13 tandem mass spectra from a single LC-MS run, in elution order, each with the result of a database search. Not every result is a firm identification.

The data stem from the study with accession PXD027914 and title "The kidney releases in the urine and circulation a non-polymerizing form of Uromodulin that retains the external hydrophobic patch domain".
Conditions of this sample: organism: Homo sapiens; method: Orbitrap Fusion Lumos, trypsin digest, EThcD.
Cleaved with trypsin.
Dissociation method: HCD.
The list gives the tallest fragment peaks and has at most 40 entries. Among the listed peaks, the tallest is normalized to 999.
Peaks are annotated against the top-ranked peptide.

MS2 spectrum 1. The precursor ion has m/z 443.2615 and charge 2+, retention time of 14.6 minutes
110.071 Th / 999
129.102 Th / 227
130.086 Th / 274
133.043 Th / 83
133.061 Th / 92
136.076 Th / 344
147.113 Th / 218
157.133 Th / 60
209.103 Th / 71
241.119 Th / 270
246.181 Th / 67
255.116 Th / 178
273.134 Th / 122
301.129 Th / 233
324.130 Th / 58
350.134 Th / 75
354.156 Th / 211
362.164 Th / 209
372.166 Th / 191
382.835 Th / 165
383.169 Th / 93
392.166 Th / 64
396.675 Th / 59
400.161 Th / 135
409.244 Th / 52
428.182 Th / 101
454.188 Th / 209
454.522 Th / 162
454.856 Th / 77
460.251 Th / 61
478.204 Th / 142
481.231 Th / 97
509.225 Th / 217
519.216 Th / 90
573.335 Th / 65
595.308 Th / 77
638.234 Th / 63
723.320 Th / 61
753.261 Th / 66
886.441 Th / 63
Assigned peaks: y1-H2O at 129.102, y1-NH3 at 130.086, y1 at 147.113, a2 at 157.133, b4-NH3 at 409.244, y5 at 460.251, y6 at 573.335
Rank 1: LAQLANAGK
Estimated confidence: strong
Precursor error: +0.5 ppm; Matched intensity: 16%; Backbone bonds with an ion: 3 of 8; Measured neutral mass: 884.508 Da

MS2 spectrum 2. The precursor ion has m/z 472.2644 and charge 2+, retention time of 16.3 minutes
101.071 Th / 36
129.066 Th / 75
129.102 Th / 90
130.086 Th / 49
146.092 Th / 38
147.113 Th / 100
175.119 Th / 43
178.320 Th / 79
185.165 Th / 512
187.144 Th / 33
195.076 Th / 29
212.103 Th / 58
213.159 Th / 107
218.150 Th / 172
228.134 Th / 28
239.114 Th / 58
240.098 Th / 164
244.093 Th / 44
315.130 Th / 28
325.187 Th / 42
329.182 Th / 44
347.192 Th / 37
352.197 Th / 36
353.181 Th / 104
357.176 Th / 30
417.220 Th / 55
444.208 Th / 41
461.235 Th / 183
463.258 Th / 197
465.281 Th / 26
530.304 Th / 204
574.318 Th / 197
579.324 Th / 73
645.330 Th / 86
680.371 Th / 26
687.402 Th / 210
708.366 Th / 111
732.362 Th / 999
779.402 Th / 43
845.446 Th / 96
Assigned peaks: a1 at 101.071, y1-H2O at 129.102, y1-NH3 at 130.086, y1 at 147.113, y2 at 218.150, int LN at 228.134, b2-H2O at 239.114, b2-NH3 at 240.098, int NE at 244.093, int NEA at 315.130, y3-H2O at 329.182, y3 at 347.192, b3-H2O at 352.197, b3-NH3 at 353.181, int LNE at 357.176, y4-NH3 at 444.208, y4 at 461.235, prec-H2O 2+ at 463.258, b4-H2O at 465.281, y5 at 574.318, b5-H2O at 579.324, y6 at 687.402, b6-H2O at 708.366, b7-H2O at 779.402
Rank 1: QQLLNEAK
Estimated confidence: very strong
Precursor error: +0.8 ppm; Matched intensity: 46%; Backbone bonds with an ion: 6 of 7; Measured neutral mass: 942.514 Da

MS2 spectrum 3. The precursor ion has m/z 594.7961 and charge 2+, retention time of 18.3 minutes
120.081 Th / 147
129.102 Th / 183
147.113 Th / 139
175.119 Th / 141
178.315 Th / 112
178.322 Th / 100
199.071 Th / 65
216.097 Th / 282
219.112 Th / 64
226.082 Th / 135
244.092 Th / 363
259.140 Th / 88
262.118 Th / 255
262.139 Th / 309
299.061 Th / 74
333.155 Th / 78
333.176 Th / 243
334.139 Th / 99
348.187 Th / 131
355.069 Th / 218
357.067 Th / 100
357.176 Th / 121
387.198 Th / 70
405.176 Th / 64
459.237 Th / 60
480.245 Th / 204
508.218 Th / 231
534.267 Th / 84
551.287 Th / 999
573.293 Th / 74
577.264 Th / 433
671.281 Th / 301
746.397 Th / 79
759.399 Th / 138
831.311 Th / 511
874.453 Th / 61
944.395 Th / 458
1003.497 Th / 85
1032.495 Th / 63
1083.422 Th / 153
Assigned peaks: y1 at 175.119, y6 at 746.397, y7 at 874.453, y8 at 1003.497
Rank 1: NAEQQQALMR
Estimated confidence: strong
Precursor error: +5.0 ppm; Matched intensity: 5%; Backbone bonds with an ion: 4 of 9; Measured neutral mass: 1187.578 Da
Looks chimeric with: NELC[+57.0215]YC[+57.0215]GSGK [z=2] - y1 at 147.113, b2 at 244.092, y4 at 348.187, b3 at 357.176, y5 at 508.218, y6 at 671.281, y7 at 831.311, y8 at 944.395

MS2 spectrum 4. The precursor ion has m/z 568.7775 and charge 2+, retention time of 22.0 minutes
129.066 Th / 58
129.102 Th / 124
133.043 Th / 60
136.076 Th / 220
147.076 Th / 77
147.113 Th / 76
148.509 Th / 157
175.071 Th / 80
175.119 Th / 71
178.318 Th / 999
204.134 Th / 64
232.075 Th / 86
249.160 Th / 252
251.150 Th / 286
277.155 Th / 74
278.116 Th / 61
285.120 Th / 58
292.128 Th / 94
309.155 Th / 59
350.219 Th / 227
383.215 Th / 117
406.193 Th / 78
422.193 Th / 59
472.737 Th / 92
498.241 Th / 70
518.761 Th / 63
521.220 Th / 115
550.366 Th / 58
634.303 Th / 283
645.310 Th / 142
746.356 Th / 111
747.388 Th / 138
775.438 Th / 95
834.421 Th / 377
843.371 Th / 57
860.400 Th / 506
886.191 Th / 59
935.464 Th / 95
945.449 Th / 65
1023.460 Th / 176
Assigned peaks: Y immonium at 136.076, y1 at 175.119, a2 at 249.160, b2 at 277.155, y3 at 383.215, y7-NH3 2+ at 422.193, y4 at 498.241, y5 at 645.310, y6 at 746.356, y7-NH3 at 843.371, y7 at 860.400, y8 at 1023.460
Rank 1: IYNTFDAHR
Estimated confidence: very strong
Precursor error: -0.5 ppm; Matched intensity: 31%; Backbone bonds with an ion: 7 of 8; Measured neutral mass: 1135.540 Da

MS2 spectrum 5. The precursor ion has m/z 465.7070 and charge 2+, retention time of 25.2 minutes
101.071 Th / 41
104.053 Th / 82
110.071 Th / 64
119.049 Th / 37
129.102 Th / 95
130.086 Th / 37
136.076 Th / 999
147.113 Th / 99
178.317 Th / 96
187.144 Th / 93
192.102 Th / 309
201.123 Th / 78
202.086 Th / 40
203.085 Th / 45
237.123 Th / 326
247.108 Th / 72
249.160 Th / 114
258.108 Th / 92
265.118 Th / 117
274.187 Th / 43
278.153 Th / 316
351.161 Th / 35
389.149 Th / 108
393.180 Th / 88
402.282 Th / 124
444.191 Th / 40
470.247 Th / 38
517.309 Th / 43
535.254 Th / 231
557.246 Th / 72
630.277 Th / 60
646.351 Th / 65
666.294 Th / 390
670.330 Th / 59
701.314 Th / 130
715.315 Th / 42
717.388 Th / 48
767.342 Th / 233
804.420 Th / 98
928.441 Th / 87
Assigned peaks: M immonium at 104.053, y1-H2O at 129.102, y1-NH3 at 130.086, Y immonium at 136.076, y1 at 147.113, int MA at 203.085, a2 at 237.123, b2-H2O at 247.108, int AAD at 258.108, b2 at 265.118, y2 at 278.153, int MAAD at 389.149, y3 at 393.180, y5 at 535.254, y6 at 666.294, y7 at 767.342
Rank 1: YTMAADMK
Estimated confidence: very strong
Precursor error: +0.8 ppm; Matched intensity: 64%; Backbone bonds with an ion: 6 of 7; Measured neutral mass: 929.399 Da
Looks chimeric with: YLYAHGGAPQSAEDVRK [z=4] - y3 at 402.282, y4 at 517.309, y5 at 646.351, y6 at 717.388, y7 at 804.420

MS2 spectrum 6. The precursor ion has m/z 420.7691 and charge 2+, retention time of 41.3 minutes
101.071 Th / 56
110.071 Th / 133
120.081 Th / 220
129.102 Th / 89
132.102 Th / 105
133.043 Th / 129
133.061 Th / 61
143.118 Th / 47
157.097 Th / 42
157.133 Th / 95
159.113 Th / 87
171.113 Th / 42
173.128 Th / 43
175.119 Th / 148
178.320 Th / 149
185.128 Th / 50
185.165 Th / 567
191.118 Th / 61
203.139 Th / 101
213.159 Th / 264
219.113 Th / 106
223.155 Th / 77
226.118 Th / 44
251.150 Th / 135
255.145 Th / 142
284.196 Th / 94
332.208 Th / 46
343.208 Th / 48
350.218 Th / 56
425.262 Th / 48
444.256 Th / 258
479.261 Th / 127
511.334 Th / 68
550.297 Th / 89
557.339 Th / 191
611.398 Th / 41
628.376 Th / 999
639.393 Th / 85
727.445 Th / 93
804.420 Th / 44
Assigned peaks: int VA-CO at 143.118, int AL-CO at 157.133, int VA at 171.113, y1 at 175.119, int AL at 185.128, a2 at 185.165, b2 at 213.159, y2-NH3 at 255.145, b3 at 284.196, y3 at 343.208, y4 at 444.256, y5 at 557.339, y6 at 628.376, y7 at 727.445
Rank 1: LVALTAPR
Estimated confidence: very strong
Precursor error: +0.9 ppm; Matched intensity: 58%; Backbone bonds with an ion: 6 of 7; Measured neutral mass: 839.524 Da

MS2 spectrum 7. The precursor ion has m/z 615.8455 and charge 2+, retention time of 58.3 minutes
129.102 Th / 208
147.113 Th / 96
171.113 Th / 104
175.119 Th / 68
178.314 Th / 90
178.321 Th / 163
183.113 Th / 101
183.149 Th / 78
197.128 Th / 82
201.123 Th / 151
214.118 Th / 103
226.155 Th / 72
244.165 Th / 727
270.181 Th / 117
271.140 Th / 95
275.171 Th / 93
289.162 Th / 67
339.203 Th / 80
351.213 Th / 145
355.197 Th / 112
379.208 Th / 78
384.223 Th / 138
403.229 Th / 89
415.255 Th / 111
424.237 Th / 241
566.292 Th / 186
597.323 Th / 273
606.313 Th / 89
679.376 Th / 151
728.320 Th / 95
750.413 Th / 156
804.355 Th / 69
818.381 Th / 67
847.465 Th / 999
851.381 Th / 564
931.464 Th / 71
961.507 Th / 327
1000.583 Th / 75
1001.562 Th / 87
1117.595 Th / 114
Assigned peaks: y1-H2O at 129.102, y1 at 147.113, b2 at 171.113, int VN at 214.118, b3 at 270.181, int GVN at 271.140, y3 at 275.171, b4 at 384.223, y4 at 403.229, y8 2+ at 424.237, y5 at 566.292, y6 at 679.376, y7 at 750.413, y8 at 847.465, y9 at 961.507, y11 at 1117.595
Rank 1: LGVNPALYQAGK
Estimated confidence: very strong
Precursor error: -0.3 ppm; Matched intensity: 48%; Backbone bonds with an ion: 10 of 11; Measured neutral mass: 1229.676 Da

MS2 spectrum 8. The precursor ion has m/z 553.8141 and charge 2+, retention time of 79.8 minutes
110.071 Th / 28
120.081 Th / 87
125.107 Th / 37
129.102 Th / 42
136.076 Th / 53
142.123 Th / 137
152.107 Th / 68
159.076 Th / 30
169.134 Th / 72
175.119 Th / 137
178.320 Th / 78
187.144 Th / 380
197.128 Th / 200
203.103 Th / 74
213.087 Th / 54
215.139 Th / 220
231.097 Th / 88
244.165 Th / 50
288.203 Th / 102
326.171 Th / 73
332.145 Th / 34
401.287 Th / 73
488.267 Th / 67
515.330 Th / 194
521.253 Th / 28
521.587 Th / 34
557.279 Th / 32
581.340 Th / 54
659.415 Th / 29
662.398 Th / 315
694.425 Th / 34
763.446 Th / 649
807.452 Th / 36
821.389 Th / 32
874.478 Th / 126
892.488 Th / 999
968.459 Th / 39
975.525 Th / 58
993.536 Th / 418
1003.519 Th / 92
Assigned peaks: F immonium at 120.081, y1 at 175.119, a2 at 187.144, b2-H2O at 197.128, int TE-CO at 203.103, int TE-H2O at 213.087, b2 at 215.139, int TE at 231.097, y2 at 288.203, b3-H2O at 326.171, int TET at 332.145, y3 at 401.287, y8-H2O 2+ at 488.267, y4 at 515.330, y5 at 662.398, y6 at 763.446, y7-H2O at 874.478, y7 at 892.488, y8-H2O at 975.525, y8 at 993.536
Rank 1: LTETFNILR
Estimated confidence: very strong
Precursor error: +0.4 ppm; Matched intensity: 81%; Backbone bonds with an ion: 8 of 8; Measured neutral mass: 1105.614 Da

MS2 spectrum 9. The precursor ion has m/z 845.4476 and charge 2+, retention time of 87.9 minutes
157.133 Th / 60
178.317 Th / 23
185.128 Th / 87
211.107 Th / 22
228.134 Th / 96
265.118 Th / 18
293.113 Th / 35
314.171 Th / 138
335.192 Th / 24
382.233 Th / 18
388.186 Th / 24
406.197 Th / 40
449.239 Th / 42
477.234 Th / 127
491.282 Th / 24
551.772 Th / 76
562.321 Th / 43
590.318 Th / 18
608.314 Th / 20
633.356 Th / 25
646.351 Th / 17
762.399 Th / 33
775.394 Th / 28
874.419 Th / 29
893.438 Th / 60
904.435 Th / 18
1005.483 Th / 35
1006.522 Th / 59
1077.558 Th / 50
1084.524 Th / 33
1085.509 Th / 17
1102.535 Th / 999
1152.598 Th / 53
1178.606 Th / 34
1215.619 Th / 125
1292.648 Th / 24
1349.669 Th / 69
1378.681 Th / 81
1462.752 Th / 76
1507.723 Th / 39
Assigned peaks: b2-NH3 at 211.107, b2 at 228.134, y3 at 335.192, y5 at 491.282, y6 at 562.321, y7 at 633.356, y8 at 762.399, y9 at 893.438, y10 at 1006.522, y11 at 1077.558, y12 at 1178.606, y13 at 1292.648, y14 at 1349.669, y15 at 1462.752
Rank 1: VQLGNTALMEAAGVSTK
Estimated confidence: very strong
Precursor error: +2.3 ppm; Matched intensity: 22%; Backbone bonds with an ion: 12 of 16; Measured neutral mass: 1688.881 Da
Looks chimeric with: AIEYLPTEEQLTER [z=2] - b2 at 185.128, b3 at 314.171, b4 at 477.234, b5 at 590.318, y5 at 646.351, y6 at 775.394, y7 at 904.435, y8 at 1005.483, y9 at 1102.535, y10 at 1215.619, y11 at 1378.681, y12 at 1507.723

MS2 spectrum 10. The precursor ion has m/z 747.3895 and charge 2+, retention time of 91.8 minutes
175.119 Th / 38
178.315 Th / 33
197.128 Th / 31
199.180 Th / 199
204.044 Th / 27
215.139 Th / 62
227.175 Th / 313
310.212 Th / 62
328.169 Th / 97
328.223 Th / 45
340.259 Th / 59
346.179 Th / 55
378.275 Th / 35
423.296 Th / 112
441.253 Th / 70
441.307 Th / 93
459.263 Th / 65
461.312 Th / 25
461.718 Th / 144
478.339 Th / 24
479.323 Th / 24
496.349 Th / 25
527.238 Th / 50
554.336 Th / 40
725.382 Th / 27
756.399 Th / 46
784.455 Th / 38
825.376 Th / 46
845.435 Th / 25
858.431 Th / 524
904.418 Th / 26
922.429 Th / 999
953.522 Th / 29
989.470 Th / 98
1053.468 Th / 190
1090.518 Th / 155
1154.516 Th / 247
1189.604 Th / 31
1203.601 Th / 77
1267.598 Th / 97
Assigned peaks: y1 at 175.119, int LT-H2O at 197.128, a2 at 199.180, int LT at 215.139, b2 at 227.175, int LLT-H2O at 310.212, int LTM-H2O at 328.169, int LLT at 328.223, b3 at 340.259, int LTM at 346.179, b4-H2O at 423.296, b4 at 441.307, int LLTM at 459.263, y8 2+ at 461.718, y9 2+ at 527.238, b5-H2O at 554.336, y7 at 825.376, y8-CH4SO at 858.431, y8-H2O at 904.418, y8 at 922.429, y9-CH4SO at 989.470, y9 at 1053.468, y10-CH4SO at 1090.518, y10 at 1154.516, y11-CH4SO at 1203.601, y11 at 1267.598
Rank 1: LLLTMPSSM[+15.9949]SIER
Estimated confidence: weak
Other candidates: LLLTMPSSM[+15.9949]SLER, weak
Measured neutral mass: 1492.764 Da

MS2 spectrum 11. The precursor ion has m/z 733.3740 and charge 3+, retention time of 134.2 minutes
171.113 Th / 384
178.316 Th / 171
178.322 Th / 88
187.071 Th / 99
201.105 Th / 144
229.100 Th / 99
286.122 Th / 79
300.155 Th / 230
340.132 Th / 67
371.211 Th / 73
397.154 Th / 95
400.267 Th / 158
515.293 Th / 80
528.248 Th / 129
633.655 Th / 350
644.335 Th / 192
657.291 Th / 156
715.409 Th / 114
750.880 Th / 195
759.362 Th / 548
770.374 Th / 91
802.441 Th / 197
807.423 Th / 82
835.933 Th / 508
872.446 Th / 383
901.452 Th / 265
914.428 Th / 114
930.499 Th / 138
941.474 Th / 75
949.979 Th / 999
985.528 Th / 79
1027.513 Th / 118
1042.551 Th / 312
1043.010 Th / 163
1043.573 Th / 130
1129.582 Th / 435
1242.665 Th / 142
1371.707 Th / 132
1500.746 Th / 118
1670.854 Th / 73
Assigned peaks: b2 at 171.113, int GE at 187.071, int PM-CO at 201.105, int PM at 229.100, int PMG at 286.122, b3 at 300.155, y3 at 400.267, y4 at 515.293, b5 at 528.248, y17 3+ at 633.655, y5 at 644.335, int PMGLEE at 657.291, y13 2+ at 750.880, y6 at 759.362, y14 2+ at 807.423, y15 2+ at 835.933, y7 at 872.446, y16 2+ at 901.452, y17-NH3 2+ at 941.474, y17 2+ at 949.979, y8 at 985.528, y9 at 1042.551, y19 2+ at 1043.010, y10 at 1129.582, y11 at 1242.665, y12 at 1371.707, y13 at 1500.746, y15 at 1670.854
Rank 1: LGEPMGLEELSGLIDEDRPK
Estimated confidence: very strong
Precursor error: +3.0 ppm; Matched intensity: 83%; Backbone bonds with an ion: 17 of 19; Measured neutral mass: 2197.100 Da

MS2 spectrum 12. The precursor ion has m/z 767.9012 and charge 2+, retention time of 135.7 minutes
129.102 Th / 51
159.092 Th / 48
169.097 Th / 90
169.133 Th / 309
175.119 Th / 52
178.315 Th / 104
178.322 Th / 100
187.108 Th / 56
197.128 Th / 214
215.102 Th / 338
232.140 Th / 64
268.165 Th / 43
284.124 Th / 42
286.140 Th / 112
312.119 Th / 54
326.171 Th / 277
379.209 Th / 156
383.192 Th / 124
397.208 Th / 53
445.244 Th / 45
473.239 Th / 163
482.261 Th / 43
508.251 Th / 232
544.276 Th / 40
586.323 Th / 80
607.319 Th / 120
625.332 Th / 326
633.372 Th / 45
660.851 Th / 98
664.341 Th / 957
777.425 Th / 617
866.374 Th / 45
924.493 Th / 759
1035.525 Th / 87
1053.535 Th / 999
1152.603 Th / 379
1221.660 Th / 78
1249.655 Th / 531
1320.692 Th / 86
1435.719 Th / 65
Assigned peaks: int AP at 169.097, int PV-CO at 169.133, y1 at 175.119, a2 at 187.108, int PV at 197.128, b2 at 215.102, y2 at 232.140, int APV at 268.165, int DAP at 284.124, b3 at 286.140, int PVE at 326.171, y3 at 379.209, b4 at 383.192, int APVE at 397.208, int PVEF at 473.239, b5 at 482.261, y4 at 508.251, int PVEFL at 586.323, y5 at 607.319, y11 2+ at 625.332, y12 2+ at 660.851, y6 at 664.341, y7 at 777.425, y8 at 924.493, y9-H2O at 1035.525, y9 at 1053.535, y10 at 1152.603, y11 at 1249.655, y12 at 1320.692, y13 at 1435.719
Rank 1: VDAPVEFLGVEFGR
Estimated confidence: very strong
Precursor error: +3.3 ppm; Matched intensity: 92%; Backbone bonds with an ion: 13 of 13; Measured neutral mass: 1533.788 Da

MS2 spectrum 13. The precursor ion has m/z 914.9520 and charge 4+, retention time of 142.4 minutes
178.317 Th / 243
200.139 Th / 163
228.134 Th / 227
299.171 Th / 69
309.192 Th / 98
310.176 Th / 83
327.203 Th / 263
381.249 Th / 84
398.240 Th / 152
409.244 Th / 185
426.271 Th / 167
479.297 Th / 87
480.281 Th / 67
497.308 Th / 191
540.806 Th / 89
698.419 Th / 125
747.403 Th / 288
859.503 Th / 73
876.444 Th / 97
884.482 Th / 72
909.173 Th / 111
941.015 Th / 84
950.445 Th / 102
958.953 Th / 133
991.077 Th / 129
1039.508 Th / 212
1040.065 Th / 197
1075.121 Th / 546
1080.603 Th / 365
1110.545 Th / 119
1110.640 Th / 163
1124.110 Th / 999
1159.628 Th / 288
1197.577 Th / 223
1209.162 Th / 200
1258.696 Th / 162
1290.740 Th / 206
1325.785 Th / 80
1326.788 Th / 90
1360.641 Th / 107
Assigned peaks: y6 at 747.403, y7 at 876.444, b17-NH3 2+ at 950.445, b17 2+ at 958.953, y8 at 1039.508, y9 at 1110.545, y10 at 1197.577, y11 at 1360.641
Rank 1: QLDQAEYDALTKPSQNNPVALYSAYEPDLFQK
Estimated confidence: weak
Measured neutral mass: 3655.779 Da